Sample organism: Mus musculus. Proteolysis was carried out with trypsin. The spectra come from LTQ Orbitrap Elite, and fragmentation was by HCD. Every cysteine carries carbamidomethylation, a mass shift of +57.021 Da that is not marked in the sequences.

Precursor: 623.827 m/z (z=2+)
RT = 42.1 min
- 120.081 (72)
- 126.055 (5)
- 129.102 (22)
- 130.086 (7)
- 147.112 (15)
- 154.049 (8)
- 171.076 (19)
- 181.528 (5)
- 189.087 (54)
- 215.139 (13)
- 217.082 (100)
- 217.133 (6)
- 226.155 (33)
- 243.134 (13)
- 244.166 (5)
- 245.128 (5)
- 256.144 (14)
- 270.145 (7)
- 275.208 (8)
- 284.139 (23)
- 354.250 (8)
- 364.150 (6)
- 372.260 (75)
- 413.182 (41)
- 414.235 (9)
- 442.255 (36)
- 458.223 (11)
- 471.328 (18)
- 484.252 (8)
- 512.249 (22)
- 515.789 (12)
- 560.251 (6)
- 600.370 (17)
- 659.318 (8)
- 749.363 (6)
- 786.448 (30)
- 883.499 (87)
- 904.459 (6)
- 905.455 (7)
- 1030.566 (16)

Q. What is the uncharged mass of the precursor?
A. The value is 1245.639 Da, the product of (m/z − 1.00728) and 2.

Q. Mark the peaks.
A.
120.081 → F immonium
129.102 → y1-H2O
130.086 → y1-NH3
147.112 → y1
189.087 → a2
217.082 → b2
217.133 → int(FP-CO)
226.155 → int(PK)
245.128 → int(FP)
256.144 → int(PW-CO)
275.208 → y2
284.139 → int(PW)
354.250 → y3-H2O
364.150 → b3
372.260 → y3
413.182 → int(PWE)
442.255 → y7(2+)
471.328 → y4
512.249 → int(PWEV)
515.789 → y8(2+)
560.251 → int(EFPW)
600.370 → y5
786.448 → y6
883.499 → y7
1030.566 → y8

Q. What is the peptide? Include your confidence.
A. SEFPWEVPKK (prob. 0.99)

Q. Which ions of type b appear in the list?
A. b2 and b3.